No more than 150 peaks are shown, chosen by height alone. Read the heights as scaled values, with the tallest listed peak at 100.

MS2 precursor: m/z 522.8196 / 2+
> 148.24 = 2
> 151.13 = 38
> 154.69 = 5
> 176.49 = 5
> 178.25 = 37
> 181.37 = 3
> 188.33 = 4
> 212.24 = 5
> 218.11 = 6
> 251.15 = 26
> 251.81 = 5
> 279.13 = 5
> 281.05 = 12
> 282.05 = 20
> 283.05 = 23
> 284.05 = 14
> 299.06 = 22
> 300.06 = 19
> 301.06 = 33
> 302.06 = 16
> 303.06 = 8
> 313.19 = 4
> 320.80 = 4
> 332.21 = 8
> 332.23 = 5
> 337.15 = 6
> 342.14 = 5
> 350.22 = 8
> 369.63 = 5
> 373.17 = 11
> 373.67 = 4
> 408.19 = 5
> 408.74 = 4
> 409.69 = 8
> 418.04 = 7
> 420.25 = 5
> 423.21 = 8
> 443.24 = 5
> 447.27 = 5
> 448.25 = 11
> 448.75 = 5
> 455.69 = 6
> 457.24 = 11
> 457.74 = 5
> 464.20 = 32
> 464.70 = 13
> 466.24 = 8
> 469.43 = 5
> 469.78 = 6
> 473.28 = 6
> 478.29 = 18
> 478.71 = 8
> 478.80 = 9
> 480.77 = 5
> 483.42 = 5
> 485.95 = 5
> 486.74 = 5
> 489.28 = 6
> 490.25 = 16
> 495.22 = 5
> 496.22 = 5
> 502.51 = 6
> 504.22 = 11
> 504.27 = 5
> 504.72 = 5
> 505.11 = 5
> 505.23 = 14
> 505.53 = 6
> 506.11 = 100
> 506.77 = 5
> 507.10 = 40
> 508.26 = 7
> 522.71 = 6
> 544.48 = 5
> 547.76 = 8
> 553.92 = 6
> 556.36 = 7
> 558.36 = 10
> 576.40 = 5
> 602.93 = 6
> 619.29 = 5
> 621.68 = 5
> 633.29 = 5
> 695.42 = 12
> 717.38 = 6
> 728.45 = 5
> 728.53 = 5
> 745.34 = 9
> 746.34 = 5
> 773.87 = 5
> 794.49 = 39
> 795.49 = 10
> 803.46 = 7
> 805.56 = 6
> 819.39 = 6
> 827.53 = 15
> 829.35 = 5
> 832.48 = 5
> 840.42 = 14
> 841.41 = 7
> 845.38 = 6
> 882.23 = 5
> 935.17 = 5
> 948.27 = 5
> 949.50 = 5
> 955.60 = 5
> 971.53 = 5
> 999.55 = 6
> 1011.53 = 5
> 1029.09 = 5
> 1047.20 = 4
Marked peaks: 218.11 y2, 558.36 y5, 695.42 y6, 794.49 y7, 251.15 b2, 350.22 b3, 728.45 b6, 827.53 b7, 478.29 b8++, 332.21 b3-H2O, 469.78 b8-NH3++, 478.80 b8++ isotope, 795.49 y7 isotope
Assignment: HLVHKLVQA
Assignment confidence: near certain, 99%
Formula: C48H81N15O11
Calculated monoisotopic mass: 1043.6240 Da
Mass error: +0.6 ppm
Share of listed intensity explained: 16%
Bonds covered: 6 of 8
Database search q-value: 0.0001
Order taken from the database: H1-L2, K5-L6

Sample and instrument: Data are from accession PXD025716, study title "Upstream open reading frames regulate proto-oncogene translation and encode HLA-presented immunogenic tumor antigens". The sample analysed here came from Homo sapiens. Sample conditions: material: CD34-enriched hematopoietic progenitor cells from mobilized blood; clinical group: benign (no hematological malignancy); extract: HLA class I peptides (W6/32 immunoaffinity); method: nano-LC-MS/MS, Orbitrap Fusion Lumos, CID, positive. Peptides analyzed as is, no protease digest. Fragmented using CID.